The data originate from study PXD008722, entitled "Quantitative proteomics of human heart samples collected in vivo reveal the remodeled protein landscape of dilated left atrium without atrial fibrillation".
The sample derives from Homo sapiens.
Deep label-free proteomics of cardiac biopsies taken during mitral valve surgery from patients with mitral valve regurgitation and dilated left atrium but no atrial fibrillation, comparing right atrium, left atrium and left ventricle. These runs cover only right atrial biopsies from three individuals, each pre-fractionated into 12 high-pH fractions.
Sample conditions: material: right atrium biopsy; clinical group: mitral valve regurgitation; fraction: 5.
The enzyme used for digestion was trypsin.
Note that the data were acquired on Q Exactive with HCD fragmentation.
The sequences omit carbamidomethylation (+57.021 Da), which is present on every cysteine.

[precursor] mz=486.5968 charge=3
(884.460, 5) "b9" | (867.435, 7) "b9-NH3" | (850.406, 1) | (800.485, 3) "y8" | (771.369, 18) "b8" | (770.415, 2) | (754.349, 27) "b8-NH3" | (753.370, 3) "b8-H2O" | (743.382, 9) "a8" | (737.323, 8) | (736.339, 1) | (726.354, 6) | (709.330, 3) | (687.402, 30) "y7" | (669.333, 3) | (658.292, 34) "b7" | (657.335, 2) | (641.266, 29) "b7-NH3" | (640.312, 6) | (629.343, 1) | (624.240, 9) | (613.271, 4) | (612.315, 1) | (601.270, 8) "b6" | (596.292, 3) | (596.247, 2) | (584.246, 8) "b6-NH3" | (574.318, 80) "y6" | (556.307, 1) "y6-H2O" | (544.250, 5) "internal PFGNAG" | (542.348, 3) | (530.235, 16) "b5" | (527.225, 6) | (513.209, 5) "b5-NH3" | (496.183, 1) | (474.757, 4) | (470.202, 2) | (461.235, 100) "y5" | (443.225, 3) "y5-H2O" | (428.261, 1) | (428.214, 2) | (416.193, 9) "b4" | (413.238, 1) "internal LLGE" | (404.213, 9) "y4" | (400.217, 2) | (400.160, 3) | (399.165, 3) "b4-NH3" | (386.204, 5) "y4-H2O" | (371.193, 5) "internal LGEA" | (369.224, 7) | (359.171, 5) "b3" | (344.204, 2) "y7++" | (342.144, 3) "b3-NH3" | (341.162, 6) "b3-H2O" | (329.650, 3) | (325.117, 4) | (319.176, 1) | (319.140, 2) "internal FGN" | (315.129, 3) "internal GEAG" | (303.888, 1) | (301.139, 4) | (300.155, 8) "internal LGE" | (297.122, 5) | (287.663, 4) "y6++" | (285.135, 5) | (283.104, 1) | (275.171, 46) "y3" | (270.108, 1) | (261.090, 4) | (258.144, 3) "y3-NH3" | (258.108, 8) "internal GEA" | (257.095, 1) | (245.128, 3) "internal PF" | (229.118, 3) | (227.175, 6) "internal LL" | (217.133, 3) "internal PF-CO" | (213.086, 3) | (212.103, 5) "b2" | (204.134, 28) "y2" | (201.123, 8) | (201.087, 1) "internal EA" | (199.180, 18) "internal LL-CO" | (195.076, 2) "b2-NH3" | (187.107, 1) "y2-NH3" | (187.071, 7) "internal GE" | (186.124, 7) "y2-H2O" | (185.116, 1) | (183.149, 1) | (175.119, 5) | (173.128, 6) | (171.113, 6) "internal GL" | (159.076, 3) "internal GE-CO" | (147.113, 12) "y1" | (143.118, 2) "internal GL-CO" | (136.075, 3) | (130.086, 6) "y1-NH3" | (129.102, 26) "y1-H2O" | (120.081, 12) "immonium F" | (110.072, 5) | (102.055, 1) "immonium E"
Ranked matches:
  NPFGNAGLLLGEAGK, probability 0.99
Explained intensity: 81%
Backbone bonds with an ion: 13 of 14
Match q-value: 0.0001
Measured neutral mass: 1456.769 Da
Stretches of unproven order: N1-P2